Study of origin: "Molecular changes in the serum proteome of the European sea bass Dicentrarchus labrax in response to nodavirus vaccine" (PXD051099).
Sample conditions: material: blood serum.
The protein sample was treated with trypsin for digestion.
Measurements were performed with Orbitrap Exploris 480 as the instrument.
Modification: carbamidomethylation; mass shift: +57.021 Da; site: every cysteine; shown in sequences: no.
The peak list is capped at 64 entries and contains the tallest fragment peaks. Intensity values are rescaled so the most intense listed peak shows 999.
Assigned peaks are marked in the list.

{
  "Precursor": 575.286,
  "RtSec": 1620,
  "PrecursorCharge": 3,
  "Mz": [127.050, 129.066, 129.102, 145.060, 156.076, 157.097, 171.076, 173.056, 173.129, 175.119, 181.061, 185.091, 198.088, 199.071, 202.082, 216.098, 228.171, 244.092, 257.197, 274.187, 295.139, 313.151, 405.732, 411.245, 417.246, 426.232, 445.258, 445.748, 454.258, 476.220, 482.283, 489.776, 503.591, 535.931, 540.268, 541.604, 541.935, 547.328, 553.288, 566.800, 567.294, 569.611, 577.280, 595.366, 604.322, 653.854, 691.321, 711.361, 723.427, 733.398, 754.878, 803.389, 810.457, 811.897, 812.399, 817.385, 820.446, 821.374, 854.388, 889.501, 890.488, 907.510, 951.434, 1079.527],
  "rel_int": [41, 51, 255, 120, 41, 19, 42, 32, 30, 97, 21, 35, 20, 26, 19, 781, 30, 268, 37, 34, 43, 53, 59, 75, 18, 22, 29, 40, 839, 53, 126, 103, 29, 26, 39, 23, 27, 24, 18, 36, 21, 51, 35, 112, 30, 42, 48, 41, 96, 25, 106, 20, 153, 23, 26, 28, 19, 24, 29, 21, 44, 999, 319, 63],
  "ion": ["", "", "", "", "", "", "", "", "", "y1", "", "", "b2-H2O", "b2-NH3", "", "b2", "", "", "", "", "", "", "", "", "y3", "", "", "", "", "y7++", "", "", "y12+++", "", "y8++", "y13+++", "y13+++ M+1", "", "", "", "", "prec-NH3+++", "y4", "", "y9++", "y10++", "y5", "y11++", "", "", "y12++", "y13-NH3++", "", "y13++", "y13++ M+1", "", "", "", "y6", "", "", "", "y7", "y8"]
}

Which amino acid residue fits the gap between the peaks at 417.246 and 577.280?
The observed gap, 160.034, agrees with the residue mass of cysteine (C) with carbamidomethylation, 160.031.

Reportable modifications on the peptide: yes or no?
Modifications to report: none.

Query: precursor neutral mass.
1722.836 Da, obtained as 3 × (m/z − 1.00728).

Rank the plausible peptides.
TNSDVKKPYNCLER
Posterior probability: 99%
Next best: none found